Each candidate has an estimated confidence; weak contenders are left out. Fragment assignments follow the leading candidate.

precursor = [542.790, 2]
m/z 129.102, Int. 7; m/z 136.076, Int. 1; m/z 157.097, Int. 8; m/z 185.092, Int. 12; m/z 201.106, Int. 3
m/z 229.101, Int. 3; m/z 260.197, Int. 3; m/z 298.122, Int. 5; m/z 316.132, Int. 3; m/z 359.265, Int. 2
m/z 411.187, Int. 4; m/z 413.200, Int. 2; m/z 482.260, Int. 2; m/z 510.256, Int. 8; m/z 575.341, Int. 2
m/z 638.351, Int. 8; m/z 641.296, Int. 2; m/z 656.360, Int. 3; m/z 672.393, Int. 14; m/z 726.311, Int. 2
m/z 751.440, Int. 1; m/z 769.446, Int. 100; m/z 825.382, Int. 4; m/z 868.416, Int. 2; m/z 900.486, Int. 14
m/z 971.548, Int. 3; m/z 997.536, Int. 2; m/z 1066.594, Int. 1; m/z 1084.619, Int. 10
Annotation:
769.45 y7
672.39 y6
900.49 y8
185.09 b2
157.10 a2
638.35 int. PPSEVK
510.26 int. PPSEV
298.12 b3-H2O
411.19 int. PPSE
825.38 b8
201.11 int. PM-CO
260.20 y2
316.13 b3
229.10 int. PM
413.20 int. PSEV
997.54 y9
726.31 b7
359.27 y3
575.34 y5
751.44 y7-H2O
Top hit: SPMPPSEVKL [very strong]
Mods: none
Molecular formula: C48H81N11O15S
Cleavages seen: 7 of 9
Taxon: Homo sapiens
Neutral mass: 1083.565 Da
Stretches of unproven order: S6-E7, K9-L10

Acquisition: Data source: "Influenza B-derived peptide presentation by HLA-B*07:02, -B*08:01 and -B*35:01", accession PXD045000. Derived from Homo sapiens. Sample details: strain: C1R.B*07:02; material: B-lymphoblastoid cells; genotype: transfected with HLA-B*07:02; treatment: uninfected; extract: HLA class I peptides immunopurified with W6/32 antibody; fraction: pool 5. Take into account that no protease digestion was applied to these peptides. The spectra were recorded on Q Exactive.